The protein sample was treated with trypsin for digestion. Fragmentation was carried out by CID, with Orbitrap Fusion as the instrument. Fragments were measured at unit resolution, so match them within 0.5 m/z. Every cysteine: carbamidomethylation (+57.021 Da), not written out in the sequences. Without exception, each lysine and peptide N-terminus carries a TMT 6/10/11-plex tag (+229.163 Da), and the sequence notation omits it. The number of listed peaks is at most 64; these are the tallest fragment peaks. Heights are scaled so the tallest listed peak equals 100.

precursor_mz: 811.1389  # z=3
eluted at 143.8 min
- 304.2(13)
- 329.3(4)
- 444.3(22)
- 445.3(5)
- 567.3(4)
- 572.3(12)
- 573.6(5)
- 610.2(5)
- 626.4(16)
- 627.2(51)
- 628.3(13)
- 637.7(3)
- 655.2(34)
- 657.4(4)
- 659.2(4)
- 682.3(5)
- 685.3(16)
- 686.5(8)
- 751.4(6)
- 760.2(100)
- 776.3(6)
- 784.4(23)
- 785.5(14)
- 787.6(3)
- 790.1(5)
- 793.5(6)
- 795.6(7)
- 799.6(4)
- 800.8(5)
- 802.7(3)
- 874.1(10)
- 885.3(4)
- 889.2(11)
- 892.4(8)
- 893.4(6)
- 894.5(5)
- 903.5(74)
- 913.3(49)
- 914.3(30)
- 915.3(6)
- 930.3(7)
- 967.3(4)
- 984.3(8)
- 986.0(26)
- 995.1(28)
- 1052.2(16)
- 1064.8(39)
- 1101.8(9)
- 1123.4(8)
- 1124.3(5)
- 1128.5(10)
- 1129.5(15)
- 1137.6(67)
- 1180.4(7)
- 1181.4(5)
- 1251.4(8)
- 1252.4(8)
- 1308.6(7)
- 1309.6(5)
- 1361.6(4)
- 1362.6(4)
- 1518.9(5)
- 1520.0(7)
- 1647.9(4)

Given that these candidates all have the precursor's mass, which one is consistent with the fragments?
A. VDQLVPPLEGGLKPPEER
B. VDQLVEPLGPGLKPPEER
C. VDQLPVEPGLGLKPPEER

B, sequence VDQLVEPLGPGLKPPEER.

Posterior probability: 0.99
Ion assignments:
760.2: y12²⁺
903.5: b13²⁺
1137.6: y8-NH3
627.2: y5
913.3: b6
1064.8: b16²⁺
655.2: y10²⁺
914.3: b6 iso1
995.1: y16²⁺
986.0: y16-NH3²⁺ or y16-H2O²⁺
784.4: b5
444.3: b2
626.4: y9²⁺
685.3: b4
1052.2: y17²⁺
1129.5: b17²⁺
785.5: b5 iso1
304.2: y2
628.3: y5 iso1
572.3: b3
874.1: y14²⁺
1123.4: b8
686.5: b4 iso1
1308.6: y10
1518.9: y12
1309.6: y10 iso1
1124.3: b8 iso1
445.3: b2 iso1
610.2: y5-NH3
1647.9: y13
329.3: b1